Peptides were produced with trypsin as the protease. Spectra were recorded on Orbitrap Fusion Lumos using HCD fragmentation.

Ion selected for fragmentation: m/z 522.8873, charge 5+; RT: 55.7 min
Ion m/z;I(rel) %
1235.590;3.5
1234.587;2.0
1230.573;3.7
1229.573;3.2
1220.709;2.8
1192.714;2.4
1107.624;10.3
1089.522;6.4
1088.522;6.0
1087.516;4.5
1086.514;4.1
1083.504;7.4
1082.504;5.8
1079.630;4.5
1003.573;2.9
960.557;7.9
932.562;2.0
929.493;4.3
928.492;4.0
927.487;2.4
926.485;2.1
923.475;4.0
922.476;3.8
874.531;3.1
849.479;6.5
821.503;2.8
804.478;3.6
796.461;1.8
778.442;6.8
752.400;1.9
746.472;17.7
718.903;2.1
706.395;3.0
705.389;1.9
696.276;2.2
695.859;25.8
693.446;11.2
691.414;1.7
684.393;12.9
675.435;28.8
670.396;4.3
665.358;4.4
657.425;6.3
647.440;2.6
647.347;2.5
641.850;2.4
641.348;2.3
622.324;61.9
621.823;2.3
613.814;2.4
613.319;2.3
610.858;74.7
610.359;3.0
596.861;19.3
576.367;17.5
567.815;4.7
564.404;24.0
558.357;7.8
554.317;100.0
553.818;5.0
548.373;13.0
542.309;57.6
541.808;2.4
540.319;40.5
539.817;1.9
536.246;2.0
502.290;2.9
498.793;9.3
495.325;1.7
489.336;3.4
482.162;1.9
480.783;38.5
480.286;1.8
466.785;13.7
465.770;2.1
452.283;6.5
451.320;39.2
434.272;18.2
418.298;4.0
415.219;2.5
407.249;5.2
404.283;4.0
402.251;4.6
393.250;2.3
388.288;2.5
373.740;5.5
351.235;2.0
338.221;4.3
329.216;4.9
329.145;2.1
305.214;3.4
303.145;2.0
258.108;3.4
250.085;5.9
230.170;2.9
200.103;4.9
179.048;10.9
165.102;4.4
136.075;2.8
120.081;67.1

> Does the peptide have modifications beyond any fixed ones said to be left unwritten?
Yes, as follows: a TMTpro tag on the N-terminus, carbamidomethylation on C10 and a TMTpro tag on K16.

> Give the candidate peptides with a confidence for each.
- [TMTpro]-RPPSAFFLFC[Carbamidomethyl]SEYRPK[TMTpro] [99%]

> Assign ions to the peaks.
120.081 immonium F, 136.075 immonium Y, 305.214 intact tag, 407.249 b5(2+), 415.219 y7(3+), 434.272 y4(2+), 451.320 y1, 480.783 b6(2+), 498.793 y5(2+), 536.246 internal SEYR, 542.309 y6(2+), 548.373 y2, 554.317 b7(2+), 610.858 b8(2+), 613.319 y7-18(2+), 613.814 y7-17(2+), 622.324 y7(2+), 684.393 b9(2+), 695.859 y8(2+), 752.400 y9(2+), 796.461 b5-17, 932.562 a6, 960.557 b6, 1079.630 a7, 1107.624 b7, 1192.714 a8, 1220.709 b8

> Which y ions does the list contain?
y1, y2, y4, y5, y6, y7, y8 and y9.

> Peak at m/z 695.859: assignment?
That's y8(2+) at m/z 695.859, in other words the last 8 residues (FCSEYRPK), charge 2+.

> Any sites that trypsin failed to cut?
None were missed.

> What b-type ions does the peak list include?
b5, b6, b7, b8 and b9.